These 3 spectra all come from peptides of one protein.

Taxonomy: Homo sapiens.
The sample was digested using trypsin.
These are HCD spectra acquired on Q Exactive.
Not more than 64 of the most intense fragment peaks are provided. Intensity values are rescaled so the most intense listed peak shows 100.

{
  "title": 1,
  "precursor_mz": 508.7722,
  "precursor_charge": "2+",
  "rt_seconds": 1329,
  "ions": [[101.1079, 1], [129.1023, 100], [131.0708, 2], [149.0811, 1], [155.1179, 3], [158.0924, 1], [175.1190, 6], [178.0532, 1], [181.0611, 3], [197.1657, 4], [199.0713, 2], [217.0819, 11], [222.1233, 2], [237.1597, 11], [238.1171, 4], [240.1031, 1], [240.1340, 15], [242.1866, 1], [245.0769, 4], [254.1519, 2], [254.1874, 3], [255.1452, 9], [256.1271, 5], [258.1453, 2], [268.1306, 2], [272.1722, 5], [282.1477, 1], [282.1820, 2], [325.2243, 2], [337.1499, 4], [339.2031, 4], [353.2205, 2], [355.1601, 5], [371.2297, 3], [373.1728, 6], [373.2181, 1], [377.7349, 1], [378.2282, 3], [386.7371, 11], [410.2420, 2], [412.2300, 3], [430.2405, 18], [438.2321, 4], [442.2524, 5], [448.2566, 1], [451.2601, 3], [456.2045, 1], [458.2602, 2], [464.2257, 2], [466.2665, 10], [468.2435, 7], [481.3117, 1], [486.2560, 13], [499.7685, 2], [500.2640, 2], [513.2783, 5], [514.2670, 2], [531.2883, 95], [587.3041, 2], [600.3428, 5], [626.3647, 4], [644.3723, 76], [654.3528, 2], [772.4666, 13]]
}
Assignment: DEKITGTPR, probability 99%
Explained peaks:
101.1079: imm(K)
158.0924: y1-NH3+
175.1190: y1+
217.0819: a2+
238.1171: int GTP-H2O
240.1340: int EK-H2O
242.1866: int KI
245.0769: b2+
255.1452: y2-NH3+
256.1271: int GTP
258.1453: int EK
272.1722: y2+
353.2205: int EKI-H2O
355.1601: b3-H2O+
371.2297: int EKI
373.1728: b3+
373.2181: y3+
377.7349: y7-H2O++
378.2282: y7-NH3++
386.7371: y7++
412.2300: y4-H2O+
430.2405: y4+
442.2524: y8-H2O++
451.2601: y8++
458.2602: a4+
468.2435: b4-H2O+
486.2560: b4+
499.7685: precursor-H2O++
500.2640: precursor-NH3++
513.2783: y5-H2O+
514.2670: y5-NH3+
531.2883: y5+
587.3041: b5+
626.3647: y6-H2O+
644.3723: y6+
772.4666: y7+

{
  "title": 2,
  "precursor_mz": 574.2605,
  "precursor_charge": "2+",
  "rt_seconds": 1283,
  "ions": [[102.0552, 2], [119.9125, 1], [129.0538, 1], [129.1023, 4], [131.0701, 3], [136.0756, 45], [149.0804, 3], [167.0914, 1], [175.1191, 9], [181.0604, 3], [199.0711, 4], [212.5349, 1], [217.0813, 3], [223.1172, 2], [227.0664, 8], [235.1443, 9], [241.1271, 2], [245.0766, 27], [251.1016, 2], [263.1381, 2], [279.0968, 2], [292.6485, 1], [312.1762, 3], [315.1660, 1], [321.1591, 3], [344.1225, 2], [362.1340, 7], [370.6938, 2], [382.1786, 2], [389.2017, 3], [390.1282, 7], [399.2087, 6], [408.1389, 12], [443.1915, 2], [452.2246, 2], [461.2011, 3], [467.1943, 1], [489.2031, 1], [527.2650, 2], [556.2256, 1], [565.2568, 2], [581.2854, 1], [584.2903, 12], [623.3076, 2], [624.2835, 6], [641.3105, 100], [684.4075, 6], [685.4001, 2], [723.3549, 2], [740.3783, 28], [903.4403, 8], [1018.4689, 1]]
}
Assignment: EDYVGGQSHR, probability 99%
Explained peaks:
102.0552: a1+
136.0756: imm(Y)
175.1191: y1+
217.0813: a2+
227.0664: b2-H2O+
235.1443: int YV-CO
245.0766: b2+
251.1016: int DY-CO
263.1381: int YV
279.0968: int DY
292.6485: y5++
312.1762: y2+
321.1591: y6++
370.6938: y7++
382.1786: y3-NH3+
390.1282: b3-H2O+
399.2087: y3+
408.1389: b3+
452.2246: y8++
489.2031: b4-H2O+
527.2650: y4+
565.2568: precursor-H2O++
584.2903: y5+
624.2835: y6-NH3+
641.3105: y6+
723.3549: y7-NH3+
740.3783: y7+
903.4403: y8+
1018.4689: y9+

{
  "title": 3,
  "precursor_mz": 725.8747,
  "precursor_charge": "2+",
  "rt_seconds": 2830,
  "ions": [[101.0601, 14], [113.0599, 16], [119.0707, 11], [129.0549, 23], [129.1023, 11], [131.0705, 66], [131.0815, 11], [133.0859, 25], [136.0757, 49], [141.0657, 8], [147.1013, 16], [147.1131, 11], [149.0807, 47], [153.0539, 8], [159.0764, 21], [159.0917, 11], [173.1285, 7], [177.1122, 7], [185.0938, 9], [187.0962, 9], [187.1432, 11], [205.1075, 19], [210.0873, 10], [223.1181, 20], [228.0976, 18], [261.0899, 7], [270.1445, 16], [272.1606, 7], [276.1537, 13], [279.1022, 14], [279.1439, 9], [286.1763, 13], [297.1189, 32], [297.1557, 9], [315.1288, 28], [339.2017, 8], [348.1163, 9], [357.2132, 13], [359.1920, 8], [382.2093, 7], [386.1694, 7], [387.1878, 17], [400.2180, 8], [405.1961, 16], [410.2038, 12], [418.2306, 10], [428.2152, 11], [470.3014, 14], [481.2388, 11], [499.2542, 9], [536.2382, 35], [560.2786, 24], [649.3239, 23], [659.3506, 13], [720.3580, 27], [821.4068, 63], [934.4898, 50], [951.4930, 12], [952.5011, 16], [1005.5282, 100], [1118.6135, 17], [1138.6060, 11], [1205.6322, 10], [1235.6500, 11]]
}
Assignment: GTSSIAITALMEEK, probability 99%
Explained peaks:
129.1023: y1-H2O+
131.0815: a2+
141.0657: b2-H2O+
147.1131: y1+
159.0764: b2+
228.0976: b3-H2O+
261.0899: int ME
272.1606: int SIA
276.1537: y2+
286.1763: int AIT
315.1288: b4-H2O+
357.2132: int AITA
359.1920: int SSIA
387.1878: y3-H2O+
405.1961: y3+
428.2152: b5-H2O+
499.2542: b6-H2O+
536.2382: y4+
649.3239: y5+
720.3580: y6+
821.4068: y7+
934.4898: y8+
1005.5282: y9+
1118.6135: y10+
1205.6322: y11+

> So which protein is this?
E3 ubiquitin-protein ligase RBBP6 (RBBP6, Q7Z6E9).